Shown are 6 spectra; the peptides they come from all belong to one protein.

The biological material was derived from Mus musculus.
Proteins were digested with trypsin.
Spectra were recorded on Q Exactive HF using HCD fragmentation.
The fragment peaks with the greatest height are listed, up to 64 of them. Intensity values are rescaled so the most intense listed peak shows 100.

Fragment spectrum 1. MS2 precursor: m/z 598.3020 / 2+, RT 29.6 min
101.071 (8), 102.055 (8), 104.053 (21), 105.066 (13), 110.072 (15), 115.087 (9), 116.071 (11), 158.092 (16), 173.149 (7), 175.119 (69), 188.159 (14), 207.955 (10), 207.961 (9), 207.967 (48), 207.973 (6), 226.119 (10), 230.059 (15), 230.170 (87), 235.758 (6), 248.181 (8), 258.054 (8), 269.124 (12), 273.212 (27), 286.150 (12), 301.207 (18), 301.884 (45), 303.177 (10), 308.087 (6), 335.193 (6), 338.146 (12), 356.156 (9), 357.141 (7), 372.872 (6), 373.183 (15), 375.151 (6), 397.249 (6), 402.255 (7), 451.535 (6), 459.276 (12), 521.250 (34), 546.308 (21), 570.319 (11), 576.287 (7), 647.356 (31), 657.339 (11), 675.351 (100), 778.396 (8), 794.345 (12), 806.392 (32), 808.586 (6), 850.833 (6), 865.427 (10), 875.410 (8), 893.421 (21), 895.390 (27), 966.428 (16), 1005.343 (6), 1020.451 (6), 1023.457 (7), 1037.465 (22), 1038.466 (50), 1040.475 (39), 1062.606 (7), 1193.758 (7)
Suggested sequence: [+229.1629]-ATGSEMSQR (0.99)
Peak annotations: imm. Q 101.071; imm. E 102.055; imm. M 104.053; y1-NH3 158.092; y1 175.119; cleaved tag 230.170; a1 273.212; y2-NH3 286.150; b1 301.207; y2 303.177; y3-NH3 373.183; TGSE internal 375.151; b2 402.255; b3 459.276; y4 521.250; b4 546.308; a5 647.356; b5-H2O 657.339; b5 675.351; a6 778.396; y7 794.345; b6 806.392; a7 865.427; b7-H2O 875.410; b7 893.421; y8 895.390

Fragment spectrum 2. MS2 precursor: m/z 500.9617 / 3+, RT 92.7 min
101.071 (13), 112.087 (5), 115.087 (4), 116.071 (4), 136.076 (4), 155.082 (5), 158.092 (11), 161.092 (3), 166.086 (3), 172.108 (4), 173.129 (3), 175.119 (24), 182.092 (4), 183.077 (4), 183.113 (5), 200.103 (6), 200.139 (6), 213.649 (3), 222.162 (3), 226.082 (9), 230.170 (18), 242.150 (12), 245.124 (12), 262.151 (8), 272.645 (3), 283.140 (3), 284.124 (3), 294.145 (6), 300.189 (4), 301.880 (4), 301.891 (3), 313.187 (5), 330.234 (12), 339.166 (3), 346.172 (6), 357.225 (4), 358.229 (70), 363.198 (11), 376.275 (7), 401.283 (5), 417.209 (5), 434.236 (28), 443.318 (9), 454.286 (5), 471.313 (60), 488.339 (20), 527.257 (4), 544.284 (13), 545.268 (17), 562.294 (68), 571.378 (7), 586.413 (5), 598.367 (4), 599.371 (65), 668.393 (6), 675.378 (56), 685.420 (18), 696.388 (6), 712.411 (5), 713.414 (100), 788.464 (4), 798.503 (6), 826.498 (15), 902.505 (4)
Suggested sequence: [+229.1629]-QLQNIIQATSR (0.99)
Peak annotations: imm. Q 101.071; imm. R-NH3 112.087; y1-NH3 158.092; QA-CO internal 172.108; y1 175.119; QA internal 200.103; cleaved tag 230.170; LQ internal 242.150; y2-NH3 245.124; y2 262.151; y5-H2O++ 272.645; IQA internal 313.187; a1 330.234; y3-NH3 346.172; b1 358.229; y3 363.198; y4-NH3 417.209; y4 434.236; a2 443.318; b2-NH3 454.286; b2 471.313; y5-H2O 544.284; y5-NH3 545.268; y5 562.294; a3 571.378; b3 599.371; y6 675.378; a4 685.420; b4-NH3 696.388; b4 713.414; y7 788.464; a5 798.503; b5 826.498; y8 902.505

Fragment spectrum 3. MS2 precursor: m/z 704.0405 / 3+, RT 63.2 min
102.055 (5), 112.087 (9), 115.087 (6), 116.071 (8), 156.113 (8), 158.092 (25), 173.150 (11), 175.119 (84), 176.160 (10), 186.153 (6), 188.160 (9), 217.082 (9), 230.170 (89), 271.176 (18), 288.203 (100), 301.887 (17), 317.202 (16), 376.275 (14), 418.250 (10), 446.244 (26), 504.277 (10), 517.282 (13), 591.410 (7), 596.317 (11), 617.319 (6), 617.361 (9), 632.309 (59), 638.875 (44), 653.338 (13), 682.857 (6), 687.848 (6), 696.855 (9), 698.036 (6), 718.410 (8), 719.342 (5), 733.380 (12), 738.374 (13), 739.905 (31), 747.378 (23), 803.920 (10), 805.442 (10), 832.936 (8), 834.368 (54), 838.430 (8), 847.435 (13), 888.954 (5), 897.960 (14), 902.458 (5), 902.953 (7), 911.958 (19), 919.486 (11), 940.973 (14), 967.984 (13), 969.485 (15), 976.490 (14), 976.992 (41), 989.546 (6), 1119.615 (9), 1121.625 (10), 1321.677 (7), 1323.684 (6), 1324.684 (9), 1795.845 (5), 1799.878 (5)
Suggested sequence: [+229.1629]-SEADSDK[+229.1629]NSTISELR (0.99)
Peak annotations: imm. E 102.055; imm. R-NH3 112.087; y1-NH3 158.092; y1 175.119; SE internal 217.082; cleaved tag 230.170; y2-NH3 271.176; y2 288.203; b1 317.202; a2 418.250; b2 446.244; y4 504.277; b3 517.282; b7++ 596.317; y5 617.361; b4 632.309; y9++ 638.875; b8++ 653.338; b9-H2O++ 687.848; b9++ 696.855; p-H2O+++ 698.036; y6 718.410; b5 719.342; b10-H2O++ 738.374; y11++ 739.905; b10++ 747.378; b11++ 803.920; y7 805.442; y13++ 832.936; b6 834.368; b12-H2O++ 838.430; b12++ 847.435; y8-NH3 902.458; b13-H2O++ 902.953; b13++ 911.958; y8 919.486

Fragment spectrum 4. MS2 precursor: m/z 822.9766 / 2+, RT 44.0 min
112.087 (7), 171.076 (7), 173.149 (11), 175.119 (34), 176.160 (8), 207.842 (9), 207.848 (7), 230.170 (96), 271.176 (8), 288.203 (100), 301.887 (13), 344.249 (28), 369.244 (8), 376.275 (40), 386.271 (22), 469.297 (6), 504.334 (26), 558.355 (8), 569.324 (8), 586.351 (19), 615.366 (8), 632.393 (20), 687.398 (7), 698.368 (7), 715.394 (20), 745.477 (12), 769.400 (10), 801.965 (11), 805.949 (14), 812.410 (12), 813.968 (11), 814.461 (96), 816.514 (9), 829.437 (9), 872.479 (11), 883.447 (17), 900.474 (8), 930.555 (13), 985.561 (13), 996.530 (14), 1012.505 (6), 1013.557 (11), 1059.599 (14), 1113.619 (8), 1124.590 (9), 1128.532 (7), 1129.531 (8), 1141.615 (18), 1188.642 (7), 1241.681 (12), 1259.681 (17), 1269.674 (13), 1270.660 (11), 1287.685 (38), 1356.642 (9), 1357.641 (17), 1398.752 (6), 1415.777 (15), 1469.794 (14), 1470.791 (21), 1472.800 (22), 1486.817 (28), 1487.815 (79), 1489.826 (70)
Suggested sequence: [+229.1629]-RAEENALQQK[+229.1629] (0.99)
Peak annotations: imm. R-NH3 112.087; cleaved tag 230.170; y1 376.275; b1 386.271; y2 504.334; a3 558.355; b3-NH3 569.324; b3 586.351; y3-NH3 615.366; y3 632.393; a4 687.398; b4-NH3 698.368; b4 715.394; y4 745.477; b5-NH3 812.410; p-H2O++ 813.968; p-NH3++ 814.461; y5 816.514; b5 829.437; a6 872.479; b6-NH3 883.447; b6 900.474; y6 930.555; a7 985.561; b7-NH3 996.530; b7 1013.557; y7 1059.599; a8 1113.619; b8-NH3 1124.590; b8 1141.615; y8 1188.642; a9 1241.681; y9 1259.681; b9 1269.674

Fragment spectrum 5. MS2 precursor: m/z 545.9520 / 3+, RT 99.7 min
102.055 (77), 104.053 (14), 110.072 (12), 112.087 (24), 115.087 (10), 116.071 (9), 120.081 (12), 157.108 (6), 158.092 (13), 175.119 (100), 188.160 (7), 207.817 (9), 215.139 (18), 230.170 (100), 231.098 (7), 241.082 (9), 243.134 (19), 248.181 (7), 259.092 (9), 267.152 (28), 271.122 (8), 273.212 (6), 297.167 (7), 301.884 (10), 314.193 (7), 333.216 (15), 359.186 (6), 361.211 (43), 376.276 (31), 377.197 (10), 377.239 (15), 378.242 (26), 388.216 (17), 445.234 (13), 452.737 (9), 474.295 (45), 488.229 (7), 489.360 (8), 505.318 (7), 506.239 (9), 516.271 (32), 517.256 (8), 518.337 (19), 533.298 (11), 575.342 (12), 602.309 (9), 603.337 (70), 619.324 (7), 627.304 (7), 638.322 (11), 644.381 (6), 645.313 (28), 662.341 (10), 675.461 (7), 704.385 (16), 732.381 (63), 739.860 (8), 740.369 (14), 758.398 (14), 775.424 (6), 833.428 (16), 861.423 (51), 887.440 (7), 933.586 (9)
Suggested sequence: [+229.1629]-MLEEELEAMRR (0.99)
Peak annotations: imm. E 102.055; imm. M 104.053; imm. R-NH3 112.087; y1-H2O 157.108; y1-NH3 158.092; y1 175.119; LE-CO internal 215.139; cleaved tag 230.170; EE-CO internal 231.098; EE-H2O internal 241.082; LE internal 243.134; EE internal 259.092; y4++ 267.152; y2-NH3 314.193; a1 333.216; AMR internal 359.186; b1 361.211; y6++ 388.216; y3-NH3 445.234; y7++ 452.737; b2 474.295; EAMR internal 488.229; y4-NH3 516.271; y8++ 517.256; y4 533.298; a3 575.342; b3 603.337; y10++ 638.322; y5-NH3 645.313; y5 662.341; a4 704.385; b4 732.381; y6-NH3 758.398; y6 775.424; a5 833.428; b5 861.423; y7-NH3 887.440

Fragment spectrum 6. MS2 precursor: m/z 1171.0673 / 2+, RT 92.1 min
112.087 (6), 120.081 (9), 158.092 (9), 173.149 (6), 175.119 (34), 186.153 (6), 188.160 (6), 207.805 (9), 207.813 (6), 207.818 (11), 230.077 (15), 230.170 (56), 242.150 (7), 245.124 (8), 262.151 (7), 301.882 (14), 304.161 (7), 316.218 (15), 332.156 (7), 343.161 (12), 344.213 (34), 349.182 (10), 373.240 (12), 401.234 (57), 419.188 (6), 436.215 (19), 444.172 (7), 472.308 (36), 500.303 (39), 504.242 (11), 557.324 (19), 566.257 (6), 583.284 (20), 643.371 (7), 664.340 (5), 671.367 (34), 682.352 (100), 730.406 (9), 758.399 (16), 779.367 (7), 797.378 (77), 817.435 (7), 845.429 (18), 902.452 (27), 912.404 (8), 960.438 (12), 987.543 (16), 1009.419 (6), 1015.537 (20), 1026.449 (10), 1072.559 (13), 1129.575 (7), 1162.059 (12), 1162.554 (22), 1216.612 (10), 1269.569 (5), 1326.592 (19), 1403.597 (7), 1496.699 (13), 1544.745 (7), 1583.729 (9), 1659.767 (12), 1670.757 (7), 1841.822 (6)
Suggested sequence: [+229.1629]-NGVGNSSGLGGSVNDDVFSSSR (0.99)
Peak annotations: imm. R-NH3 112.087; imm. F 120.081; y1-NH3 158.092; y1 175.119; ND internal 230.077; cleaved tag 230.170; y2-NH3 245.124; y2 262.151; a1 316.218; y3-NH3 332.156; b1 344.213; y3 349.182; a2 373.240; b2 401.234; y4-NH3 419.188; y4 436.215; VNDD internal 444.172; a3 472.308; b3 500.303; b4 557.324; y5-NH3 566.257; y5 583.284; a5 643.371; y6-H2O 664.340; b5 671.367; y6 682.352; a6 730.406; b6 758.399; y7-H2O 779.367; y7 797.378; a7 817.435; b7 845.429; b8 902.452; y8 912.404; a9 987.543; y9-NH3 1009.419; b9 1015.537; y9 1026.449; b10 1072.559; b11 1129.575; p-H2O++ 1162.059; p-NH3++ 1162.554; b12 1216.612; y12 1269.569; y13 1326.592; y15 1496.699; b15 1544.745; y16 1583.729; b16 1659.767; y17 1670.757; y19 1841.822

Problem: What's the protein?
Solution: Desmoplakin (Dsp, E9Q557).